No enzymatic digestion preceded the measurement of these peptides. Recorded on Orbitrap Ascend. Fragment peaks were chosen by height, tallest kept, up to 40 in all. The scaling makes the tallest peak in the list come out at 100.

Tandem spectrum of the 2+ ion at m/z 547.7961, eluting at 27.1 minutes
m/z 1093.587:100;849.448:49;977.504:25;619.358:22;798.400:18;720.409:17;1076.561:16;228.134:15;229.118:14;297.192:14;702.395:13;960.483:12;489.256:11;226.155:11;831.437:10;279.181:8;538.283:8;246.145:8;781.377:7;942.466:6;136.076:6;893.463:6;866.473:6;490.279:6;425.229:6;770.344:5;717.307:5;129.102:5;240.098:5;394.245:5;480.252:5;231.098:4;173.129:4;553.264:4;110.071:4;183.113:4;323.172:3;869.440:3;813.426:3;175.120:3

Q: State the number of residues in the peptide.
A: The peptide has 10 residues.

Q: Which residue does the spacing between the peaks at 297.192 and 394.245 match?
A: gap=97.053; residue=proline (P); residue mass=97.053

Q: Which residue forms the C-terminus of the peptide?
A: Valine (V).

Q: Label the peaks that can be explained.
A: 246.145 is y2 | 798.400 is y7 | 869.440 is y8 | 226.155 is b2 | 297.192 is b3 | 394.245 is b4 | 619.358 is b6 | 720.409 is b7 | 849.448 is b8 | 425.229 is b8++ | 977.504 is b9 | 489.256 is b9++ | 228.134 is y2-H2O | 229.118 is y2-NH3 | 781.377 is y7-NH3 | 279.181 is b3-H2O | 702.395 is b7-H2O | 831.437 is b8-H2O | 960.483 is b9-NH3 | 480.252 is b9-H2O++ | 231.098 is internal-TE | 323.172 is internal-PPQ | 553.264 is internal-PPQTE

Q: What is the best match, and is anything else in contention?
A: KPAPPQTEQV
Confidence in the match: firm

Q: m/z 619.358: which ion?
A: m/z 619.358 represents b6, namely the first 6 residues (KPAPPQ), charge 1+.

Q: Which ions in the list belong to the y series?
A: y2, y7 and y8.

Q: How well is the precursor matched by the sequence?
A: Expected m/z 547.7957; deviation +0.8 ppm.